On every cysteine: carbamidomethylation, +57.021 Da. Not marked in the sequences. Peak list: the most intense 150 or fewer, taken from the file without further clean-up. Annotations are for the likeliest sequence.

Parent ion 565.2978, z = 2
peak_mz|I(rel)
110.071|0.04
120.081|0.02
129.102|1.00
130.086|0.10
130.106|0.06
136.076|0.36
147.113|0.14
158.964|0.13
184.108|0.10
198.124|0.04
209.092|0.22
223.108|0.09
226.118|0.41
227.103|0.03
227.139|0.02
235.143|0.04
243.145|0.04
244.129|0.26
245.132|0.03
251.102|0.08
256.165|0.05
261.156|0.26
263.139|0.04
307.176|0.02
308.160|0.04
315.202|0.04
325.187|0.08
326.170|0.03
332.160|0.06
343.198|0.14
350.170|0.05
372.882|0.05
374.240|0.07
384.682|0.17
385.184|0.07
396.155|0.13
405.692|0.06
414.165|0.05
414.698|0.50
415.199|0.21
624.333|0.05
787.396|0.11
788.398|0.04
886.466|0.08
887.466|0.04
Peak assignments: 147.113 y1 +K, 261.156 y2 +N, 374.240 y3 +L, 624.333 y5 +SY, 787.396 y6 +Y, 886.466 y7 +V, 244.129 b2 +DK, 343.198 b3 +V, 129.102 y1-H2O, 130.086 y1-NH3, 243.145 y2-H2O, 226.118 b2-H2O, 227.103 b2-NH3, 325.187 b3-H2O, 326.170 b3-NH3, 315.202 a3, 223.108 internal-YS-CO, 235.143 internal-VY-CO, 251.102 internal-YS, 263.139 internal-VY, 332.160 internal-VYS-H2O, 350.170 internal-VYS, 396.155 internal-YSY-H2O, 414.165 internal-YSY, 136.076 immonium Y, 130.106 y1-H2O+i, 245.132 b2+i, 788.398 y6+i, 887.466 y7+i
Suggested sequence: DKVYSYLNK [99%]
Mods: none | Molecular formula: C52H80N12O16 | Theoretical neutral mass: 1128.5815 Da | Precursor mass error: -0.4 ppm | Intensity explained: 69% | Bonds covered: 6 of 8 | Protein match: NPC intracellular cholesterol transporter 2 (Npc2, F7FJQ3)

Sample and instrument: Organism(s): Rattus norvegicus. Conditions of this sample: method: nanoLC-MS/MS, data-dependent acquisition, label-free. Enzymatic digestion was performed using trypsin.